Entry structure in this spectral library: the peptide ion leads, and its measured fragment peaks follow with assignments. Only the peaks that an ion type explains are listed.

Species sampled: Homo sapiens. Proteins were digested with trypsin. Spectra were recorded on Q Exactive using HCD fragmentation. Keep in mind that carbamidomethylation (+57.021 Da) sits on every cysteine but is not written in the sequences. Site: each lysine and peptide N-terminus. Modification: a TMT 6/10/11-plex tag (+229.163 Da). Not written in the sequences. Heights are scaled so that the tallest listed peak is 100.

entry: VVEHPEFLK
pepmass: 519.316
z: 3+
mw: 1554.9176
ms2:
  102.055: 5  # immonium E
  110.072: 100  # immonium H
  120.081: 8  # immonium F
  199.108: 42  # internal PE-CO
  227.103: 33  # internal PE
  230.171: 42  # cleaved tag
  301.244: 11  # a1
  329.239: 32  # b1
  347.708: 14  # b4++
  374.171: 9  # internal PEF
  376.277: 56  # y1
  396.236: 2  # b5++
  428.308: 27  # b2
  431.766: 5  # y5++
  489.360: 36  # y2
  529.355: 15  # a3
  534.286: 2  # b7++
  557.351: 96  # b3
  636.430: 50  # y3
  666.414: 20  # a4
  694.406: 27  # b4
  747.454: 5  # y4-H2O
  765.475: 22  # y4
  862.517: 14  # y5
Confidence: confident, 99%